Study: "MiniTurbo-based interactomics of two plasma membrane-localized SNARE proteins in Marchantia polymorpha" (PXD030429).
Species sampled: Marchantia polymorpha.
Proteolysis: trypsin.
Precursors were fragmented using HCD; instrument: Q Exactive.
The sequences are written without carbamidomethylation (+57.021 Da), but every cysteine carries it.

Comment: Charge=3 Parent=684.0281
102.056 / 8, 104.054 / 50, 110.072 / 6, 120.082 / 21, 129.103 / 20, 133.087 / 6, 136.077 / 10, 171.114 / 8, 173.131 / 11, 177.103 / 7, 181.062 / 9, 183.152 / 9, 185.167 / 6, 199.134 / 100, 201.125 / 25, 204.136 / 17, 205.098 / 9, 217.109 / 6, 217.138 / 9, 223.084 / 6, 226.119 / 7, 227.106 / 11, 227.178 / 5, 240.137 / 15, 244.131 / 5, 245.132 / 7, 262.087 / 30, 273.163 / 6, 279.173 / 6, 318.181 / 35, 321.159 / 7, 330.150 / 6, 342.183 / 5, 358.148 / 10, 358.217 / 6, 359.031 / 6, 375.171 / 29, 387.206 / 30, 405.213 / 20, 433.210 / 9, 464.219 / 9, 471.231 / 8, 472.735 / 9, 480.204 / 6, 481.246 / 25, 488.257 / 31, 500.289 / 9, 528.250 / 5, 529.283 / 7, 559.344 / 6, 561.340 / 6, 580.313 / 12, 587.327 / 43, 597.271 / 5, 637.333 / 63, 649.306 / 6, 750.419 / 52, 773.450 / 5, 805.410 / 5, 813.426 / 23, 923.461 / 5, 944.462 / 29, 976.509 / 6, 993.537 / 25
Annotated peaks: y2 +GK 204.136 | y3 +N 318.181 | y4 +Y 481.246 | y5 +V 580.313 | y6 +G 637.333 | y7 +I 750.419 | y10 +GSV 993.537 | b2 +NM[Oxidation] 262.087 | b3 +I 375.171 | b4 +I 488.257 | b5 +V 587.327 | b7 +PE 813.426 | b8 +M 944.462 | y1-H2O 129.103 | y4-NH3 464.219 | y10-NH3 976.509 | b3-NH3 358.148 | b4-NH3 471.231 | internal-IG 171.114 | internal-MI-CO 217.138 | internal-GSV-H2O 226.119 | internal-PE 227.106 | internal-II 227.178 | internal-GSV 244.131 | internal-MI 245.132 | internal-PEMIG 528.250 | immonium E 102.056 | immonium M 104.054 | immonium Y 136.077
Match: NM[Oxidation]IIVPEMIGSVIGVYNGK - 99%
Modifications: oxidation on M2; Precursor error: -0.7 ppm; Intensity explained: 59%; Observed mass: 2049.062 Da; Order not fixed by the main ion series: N1-M2, P6-E7, G10-V12, G18-K19